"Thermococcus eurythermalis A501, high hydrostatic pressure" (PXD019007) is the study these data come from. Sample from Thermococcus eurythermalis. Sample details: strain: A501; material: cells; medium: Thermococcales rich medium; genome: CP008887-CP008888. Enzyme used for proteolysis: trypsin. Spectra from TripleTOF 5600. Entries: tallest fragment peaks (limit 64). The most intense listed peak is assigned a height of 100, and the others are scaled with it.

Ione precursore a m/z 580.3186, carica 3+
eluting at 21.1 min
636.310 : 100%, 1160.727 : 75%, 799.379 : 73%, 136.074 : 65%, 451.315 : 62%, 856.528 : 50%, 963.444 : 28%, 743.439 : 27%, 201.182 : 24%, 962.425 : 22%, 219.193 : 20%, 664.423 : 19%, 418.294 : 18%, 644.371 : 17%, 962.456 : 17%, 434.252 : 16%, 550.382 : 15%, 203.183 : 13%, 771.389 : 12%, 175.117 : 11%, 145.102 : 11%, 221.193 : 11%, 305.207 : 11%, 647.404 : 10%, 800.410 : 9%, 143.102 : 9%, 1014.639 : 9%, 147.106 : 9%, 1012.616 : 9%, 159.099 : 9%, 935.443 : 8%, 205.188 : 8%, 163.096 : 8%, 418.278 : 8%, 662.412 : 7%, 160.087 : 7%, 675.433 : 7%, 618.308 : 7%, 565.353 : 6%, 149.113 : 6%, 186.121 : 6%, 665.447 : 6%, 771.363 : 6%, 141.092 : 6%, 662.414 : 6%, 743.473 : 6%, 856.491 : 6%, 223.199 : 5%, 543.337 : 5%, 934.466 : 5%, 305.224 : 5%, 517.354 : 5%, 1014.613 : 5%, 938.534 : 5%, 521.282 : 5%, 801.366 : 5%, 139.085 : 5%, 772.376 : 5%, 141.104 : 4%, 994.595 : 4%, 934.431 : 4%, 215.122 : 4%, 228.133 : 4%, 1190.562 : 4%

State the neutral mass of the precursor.
1737.934 Da, the result of (m/z minus 1.00728) times 3.

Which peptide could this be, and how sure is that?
{"[iTRAQ8plex]-ESDYYINVK[iTRAQ8plex]": 0.99}

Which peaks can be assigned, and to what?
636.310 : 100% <b3>, 1160.727 : 75% <?>, 799.379 : 73% <b4>, 136.074 : 65% <imm. Y>, 451.315 : 62% <y1>, 856.528 : 50% <?>, 963.444 : 28% <?>, 743.439 : 27% <?>, 201.182 : 24% <?>, 962.425 : 22% <b5>, 219.193 : 20% <?>, 664.423 : 19% <y3>, 418.294 : 18% <?>, 644.371 : 17% <?>, 962.456 : 17% <?>, 434.252 : 16% <b1>, 550.382 : 15% <y2>, 203.183 : 13% <?>, 771.389 : 12% <?>, 175.117 : 11% <?>, 145.102 : 11% <?>, 221.193 : 11% <?>, 305.207 : 11% <?>, 647.404 : 10% <y3-NH3>, 800.410 : 9% <?>, 143.102 : 9% <?>, 1014.639 : 9% <?>, 147.106 : 9% <?>, 1012.616 : 9% <?>, 159.099 : 9% <?>, 935.443 : 8% <?>, 205.188 : 8% <?>, 163.096 : 8% <?>, 418.278 : 8% <?>, 662.412 : 7% <?>, 160.087 : 7% <?>, 675.433 : 7% <?>, 618.308 : 7% <b3-H2O>, 565.353 : 6% <?>, 149.113 : 6% <?>, 186.121 : 6% <?>, 665.447 : 6% <?>, 771.363 : 6% <?>, 141.092 : 6% <?>, 662.414 : 6% <?>, 743.473 : 6% <?>, 856.491 : 6% <?>, 223.199 : 5% <?>, 543.337 : 5% <?>, 934.466 : 5% <?>, 305.224 : 5% <?>, 517.354 : 5% <?>, 1014.613 : 5% <?>, 938.534 : 5% <?>, 521.282 : 5% <b2>, 801.366 : 5% <?>, 139.085 : 5% <?>, 772.376 : 5% <?>, 141.104 : 4% <?>, 994.595 : 4% <?>, 934.431 : 4% <?>, 215.122 : 4% <?>, 228.133 : 4% <?>, 1190.562 : 4% <?>

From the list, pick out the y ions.
y1, y2 and y3.